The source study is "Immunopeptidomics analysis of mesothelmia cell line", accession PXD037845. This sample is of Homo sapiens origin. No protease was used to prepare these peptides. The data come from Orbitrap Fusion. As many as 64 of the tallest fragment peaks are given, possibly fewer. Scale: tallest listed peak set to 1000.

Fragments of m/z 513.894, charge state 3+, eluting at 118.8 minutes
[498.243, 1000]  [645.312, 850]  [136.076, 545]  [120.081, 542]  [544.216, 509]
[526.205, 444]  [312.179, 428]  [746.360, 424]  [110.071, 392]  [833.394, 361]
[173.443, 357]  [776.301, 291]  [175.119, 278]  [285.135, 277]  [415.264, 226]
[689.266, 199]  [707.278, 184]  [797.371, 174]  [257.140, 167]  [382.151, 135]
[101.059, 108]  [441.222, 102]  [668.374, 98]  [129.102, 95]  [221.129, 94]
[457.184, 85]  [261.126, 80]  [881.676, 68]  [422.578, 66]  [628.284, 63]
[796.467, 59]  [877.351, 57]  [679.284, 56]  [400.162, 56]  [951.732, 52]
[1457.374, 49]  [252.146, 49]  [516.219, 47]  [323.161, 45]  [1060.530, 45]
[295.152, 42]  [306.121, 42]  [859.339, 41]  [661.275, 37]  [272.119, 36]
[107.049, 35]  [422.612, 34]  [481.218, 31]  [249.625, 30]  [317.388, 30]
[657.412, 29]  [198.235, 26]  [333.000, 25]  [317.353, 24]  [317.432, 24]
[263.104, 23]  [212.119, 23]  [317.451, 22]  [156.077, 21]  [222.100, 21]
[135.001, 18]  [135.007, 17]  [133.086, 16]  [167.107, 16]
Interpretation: HFDGSYSTFGEHR
Certainty: 99%
Also possible: n/a
Modifications: none; Intensity explained: 78%; Cleavages seen: 11 of 12; Measured neutral mass: 1538.660 Da; Order not fixed by the main ion series: H1-F2
Explained peaks: immonium H = 110.071, immonium F = 120.081, immonium Y = 136.076, y_1 = 175.119, y_4²⁺ = 249.625, a_2 = 257.140, FD internal = 263.104, b_2 = 285.135, y_2-NH3 = 295.152, y_2 = 312.179, y_5²⁺ = 323.161, b_3-H2O = 382.151, b_3 = 400.162, y_3 = 441.222, b_4 = 457.184, y_4-NH3 = 481.218, y_4 = 498.243, a_5 = 516.219, b_5-H2O = 526.205, b_5 = 544.216, y_5-NH3 = 628.284, y_5 = 645.312, a_6 = 679.284, b_6-H2O = 689.266, b_6 = 707.278, y_6 = 746.360, b_7-H2O = 776.301, y_7 = 833.394, b_8-H2O = 877.351